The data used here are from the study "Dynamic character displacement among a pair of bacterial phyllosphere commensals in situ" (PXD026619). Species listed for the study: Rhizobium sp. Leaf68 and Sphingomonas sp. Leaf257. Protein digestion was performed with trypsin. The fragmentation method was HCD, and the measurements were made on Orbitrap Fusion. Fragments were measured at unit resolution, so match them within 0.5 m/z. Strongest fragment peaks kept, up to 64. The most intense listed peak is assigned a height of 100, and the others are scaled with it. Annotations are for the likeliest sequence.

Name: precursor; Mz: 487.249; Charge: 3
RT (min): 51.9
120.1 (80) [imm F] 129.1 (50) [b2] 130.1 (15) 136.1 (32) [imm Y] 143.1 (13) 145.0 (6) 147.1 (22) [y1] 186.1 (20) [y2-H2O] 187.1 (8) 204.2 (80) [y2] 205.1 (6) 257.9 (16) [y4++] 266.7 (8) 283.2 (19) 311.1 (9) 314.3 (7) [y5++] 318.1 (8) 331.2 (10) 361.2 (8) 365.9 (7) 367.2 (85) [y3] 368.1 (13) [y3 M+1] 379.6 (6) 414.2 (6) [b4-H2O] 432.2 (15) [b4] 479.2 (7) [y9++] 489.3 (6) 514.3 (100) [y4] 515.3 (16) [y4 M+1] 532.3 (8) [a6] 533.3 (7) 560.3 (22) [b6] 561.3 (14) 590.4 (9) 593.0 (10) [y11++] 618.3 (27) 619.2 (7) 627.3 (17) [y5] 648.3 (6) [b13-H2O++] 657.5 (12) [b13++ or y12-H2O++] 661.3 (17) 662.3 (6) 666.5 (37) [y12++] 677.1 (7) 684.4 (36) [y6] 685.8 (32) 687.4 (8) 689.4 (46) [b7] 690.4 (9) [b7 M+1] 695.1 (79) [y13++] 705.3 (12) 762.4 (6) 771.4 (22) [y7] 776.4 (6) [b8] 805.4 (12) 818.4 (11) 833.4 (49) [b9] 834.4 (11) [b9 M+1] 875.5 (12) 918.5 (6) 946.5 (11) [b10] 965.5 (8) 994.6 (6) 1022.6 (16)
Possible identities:
- AGFRAGESGLFYGK (0.99)
Calculated mass: 1458.7256 Da | Intensity explained: 73% | Backbone bonds with an ion: 13 of 13 | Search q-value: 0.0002 | Observed mass: 1458.725 Da | Residues the ladder does not order: none